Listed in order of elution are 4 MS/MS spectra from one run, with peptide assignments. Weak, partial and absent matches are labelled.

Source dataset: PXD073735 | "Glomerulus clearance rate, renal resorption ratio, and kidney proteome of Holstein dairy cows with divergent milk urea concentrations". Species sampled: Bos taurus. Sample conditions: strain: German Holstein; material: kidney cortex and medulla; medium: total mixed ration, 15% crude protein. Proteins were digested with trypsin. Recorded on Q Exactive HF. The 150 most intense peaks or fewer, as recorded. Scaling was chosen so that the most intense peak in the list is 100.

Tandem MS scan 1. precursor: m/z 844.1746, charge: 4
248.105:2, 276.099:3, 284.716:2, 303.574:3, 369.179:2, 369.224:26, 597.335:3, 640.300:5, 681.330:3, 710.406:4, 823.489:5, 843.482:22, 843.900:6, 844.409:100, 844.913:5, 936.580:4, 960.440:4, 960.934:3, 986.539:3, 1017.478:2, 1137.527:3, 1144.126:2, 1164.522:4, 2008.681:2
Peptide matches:
1. C[Propionamide]TPPIEVSQC[Propionamide]HEAVQTDNVNQLLLLDPPR picked at isotope +2 (low)
Precursor neutral mass: 3372.669 Da (M+2 peak)
Marked peaks:
ion	m/z
y3	369.224
y7	823.489
y6	710.406
y8	936.580
y5	597.335
b2	276.099
a2	248.105

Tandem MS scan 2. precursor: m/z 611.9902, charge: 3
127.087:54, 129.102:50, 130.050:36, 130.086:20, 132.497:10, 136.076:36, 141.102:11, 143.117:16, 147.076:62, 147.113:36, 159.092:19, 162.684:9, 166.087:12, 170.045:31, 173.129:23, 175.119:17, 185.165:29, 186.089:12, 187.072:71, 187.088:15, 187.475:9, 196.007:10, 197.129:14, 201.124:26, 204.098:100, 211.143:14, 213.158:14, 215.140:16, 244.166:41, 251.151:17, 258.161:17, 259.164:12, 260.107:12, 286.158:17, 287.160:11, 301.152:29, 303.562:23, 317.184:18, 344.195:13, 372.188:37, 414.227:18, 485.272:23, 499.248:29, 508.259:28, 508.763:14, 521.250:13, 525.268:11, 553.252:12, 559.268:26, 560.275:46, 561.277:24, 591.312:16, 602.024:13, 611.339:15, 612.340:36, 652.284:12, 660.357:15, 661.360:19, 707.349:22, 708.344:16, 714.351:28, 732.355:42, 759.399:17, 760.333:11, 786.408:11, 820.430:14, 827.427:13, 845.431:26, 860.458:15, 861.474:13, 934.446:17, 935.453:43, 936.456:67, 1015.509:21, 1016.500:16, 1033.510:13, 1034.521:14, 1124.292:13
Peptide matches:
1. KQDATSTITSIASNVIGQ (fairly high)
Modifications: none
From protein: Aminopeptidase N (ANPEP, P79098)
Precursor neutral mass: 1832.949 Da
Specificity: one end was not made by the enzyme
Marked peaks:
ion	m/z
y2	204.098
y2-NH3	187.072
y1	147.076
b7	732.355
b3	372.188
y1-NH3	130.050
int SNV	301.152
b7-H2O	714.351
b10-H2O++	508.259
b8	845.431
b10-H2O	1015.509
y3	317.184
b15++	759.399
b10 13C	1034.521
b10-H2O++ 13C	508.763
b8-H2O	827.427
b10	1033.510
a3	344.195
y2-H2O	186.089

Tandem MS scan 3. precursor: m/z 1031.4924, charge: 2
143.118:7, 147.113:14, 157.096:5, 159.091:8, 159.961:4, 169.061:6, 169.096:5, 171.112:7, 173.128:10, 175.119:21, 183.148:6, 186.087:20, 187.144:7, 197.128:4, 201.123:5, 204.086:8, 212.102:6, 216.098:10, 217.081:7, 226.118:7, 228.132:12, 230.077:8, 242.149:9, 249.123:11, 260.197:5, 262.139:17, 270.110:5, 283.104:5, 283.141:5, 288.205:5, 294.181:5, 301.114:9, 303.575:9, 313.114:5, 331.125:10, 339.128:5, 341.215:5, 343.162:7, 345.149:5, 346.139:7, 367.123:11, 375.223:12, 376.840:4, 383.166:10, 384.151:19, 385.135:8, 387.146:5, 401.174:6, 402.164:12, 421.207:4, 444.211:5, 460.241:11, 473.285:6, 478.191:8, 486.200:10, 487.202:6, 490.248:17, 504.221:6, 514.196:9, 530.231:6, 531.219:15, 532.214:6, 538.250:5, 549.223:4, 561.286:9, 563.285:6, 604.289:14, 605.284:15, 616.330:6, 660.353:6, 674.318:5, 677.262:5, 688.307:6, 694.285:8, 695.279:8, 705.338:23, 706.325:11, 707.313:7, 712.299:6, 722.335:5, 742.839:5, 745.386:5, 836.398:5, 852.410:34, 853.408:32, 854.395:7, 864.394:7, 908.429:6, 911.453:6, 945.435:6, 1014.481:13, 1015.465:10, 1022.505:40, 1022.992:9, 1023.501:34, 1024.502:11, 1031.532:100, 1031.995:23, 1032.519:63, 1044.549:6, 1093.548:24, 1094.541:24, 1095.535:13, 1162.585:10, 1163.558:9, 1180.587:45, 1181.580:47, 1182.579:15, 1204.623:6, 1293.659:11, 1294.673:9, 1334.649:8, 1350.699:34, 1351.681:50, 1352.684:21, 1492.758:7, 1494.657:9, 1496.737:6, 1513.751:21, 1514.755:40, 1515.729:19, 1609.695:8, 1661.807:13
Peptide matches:
1. ANN[Deamidated]TFYGLSAGIFTNDIDK (fairly high)
Modifications: deamidation on N3
From protein: Aldehyde dehydrogenase 1A1 (ALDH1A1, P48644)
Precursor neutral mass: 2060.970 Da
Marked peaks:
ion	m/z
y11	1180.587
y9	1022.505
y9 13C	1023.501
y7	852.410
y13	1350.699
y7 13C	853.408
y10	1093.548
y6	705.338
y14	1513.751
b2	186.087
b4-H2O	384.151
y4	490.248
y2	262.139
b5-H2O	531.219
y1	147.113
y5	604.289
b4	402.164
y3	375.223
y9 13C2	1024.502
int TF	249.123
y12	1293.659
int NN[Deamidated]T	331.125
y11-H2O	1162.585
int TN	216.098
int LS-CO	173.128
precursor-NH3++	1022.992
y11-NH3	1163.558
int AGI	242.149
b3	301.114
y12 13C	1294.673
b4-NH3	385.135
b6-H2O	694.285
int NN[Deamidated]TF	478.191
int NN[Deamidated]	230.077
b8-H2O	864.394
int GL-CO	143.118
int GL	171.112
int NDI	343.162
int N[Deamidated]T	217.081
y6-NH3	688.307
b6	712.299
b2-NH3	169.061
y14-NH3	1496.737
int NN[Deamidated]T-H2O	313.114
int TNDI	444.211
int LS	201.123
b3-H2O	283.104
int YGLS	421.207
b5	549.223

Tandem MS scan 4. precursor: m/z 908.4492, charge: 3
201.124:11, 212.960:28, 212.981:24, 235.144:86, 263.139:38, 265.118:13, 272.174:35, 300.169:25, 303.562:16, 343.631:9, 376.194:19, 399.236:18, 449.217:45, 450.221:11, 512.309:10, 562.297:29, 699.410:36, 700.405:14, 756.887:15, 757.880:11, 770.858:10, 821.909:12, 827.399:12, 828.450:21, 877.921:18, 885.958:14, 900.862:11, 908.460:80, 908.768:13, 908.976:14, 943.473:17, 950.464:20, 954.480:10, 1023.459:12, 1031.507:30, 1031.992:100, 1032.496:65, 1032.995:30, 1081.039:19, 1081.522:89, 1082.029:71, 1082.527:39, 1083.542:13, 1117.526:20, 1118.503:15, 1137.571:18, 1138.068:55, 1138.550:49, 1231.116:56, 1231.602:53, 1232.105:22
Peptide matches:
1. YVWLVYEQ[Deamidated]EGPLKC[Propionamide]DEPILSNR (fairly high)
Modifications: deamidation on Q8 and propionamide on C14
From protein: Phosphatidylethanolamine-binding protein 1 (PEBP1, P13696)
Precursor neutral mass: 2722.326 Da
Marked peaks:
ion	m/z
y17++	1031.992
y18++	1081.522
a2	235.144
y18++ 13C	1082.029
y17++ 13C	1032.496
y20++	1231.116
y19++	1138.068
b3	449.217
y18++ 13C2	1082.527
b2	263.139
y6	699.410
int WL-CO	272.174
y17++ 13C2	1032.995
b4	562.297
int WL	300.169
y7	828.450
y9	1117.526
y16++	950.464
y3	376.194
int VWL	399.236
y8	943.473
y13++	756.887
y17-NH3++	1023.459
int LS	201.124
b3 13C	450.221